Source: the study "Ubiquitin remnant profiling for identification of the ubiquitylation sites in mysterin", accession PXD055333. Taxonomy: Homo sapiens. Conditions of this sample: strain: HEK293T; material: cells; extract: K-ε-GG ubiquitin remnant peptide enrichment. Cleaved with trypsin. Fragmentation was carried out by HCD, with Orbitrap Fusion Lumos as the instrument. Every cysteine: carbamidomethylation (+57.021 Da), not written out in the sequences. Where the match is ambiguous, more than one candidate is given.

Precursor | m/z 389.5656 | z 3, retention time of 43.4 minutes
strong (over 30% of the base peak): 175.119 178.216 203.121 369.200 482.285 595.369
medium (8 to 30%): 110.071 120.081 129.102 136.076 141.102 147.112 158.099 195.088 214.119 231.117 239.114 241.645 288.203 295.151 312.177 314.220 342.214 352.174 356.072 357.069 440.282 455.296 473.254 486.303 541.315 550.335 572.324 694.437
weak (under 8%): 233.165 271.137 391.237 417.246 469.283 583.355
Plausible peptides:
  MVK(gg)VLLGHR (prob. 0.99)
Molecular formula: C51H91N17O12S | Precursor error: -0.4 ppm | Bonds covered: 7 of 8 | Organism: Homo sapiens | Neutral mass: 1165.675 Da
Matched peaks: Imm-H 110.07, y(1) 175.12, internal GH 195.09, a(2) 203.12, b(2) 231.12, y(4)(2+) 241.65, y(2)-NH3 295.15, y(2) 312.18, internal VK(gg)-CO 314.22, internal VK(gg) 342.21, y(3)-NH3 352.17, y(3) 369.20, b(6)-NH3(2+) 391.24, internal K(gg)VL 455.30, b(3) 473.25, y(4) 482.29, b(4) 572.32, y(5) 595.37, y(6) 694.44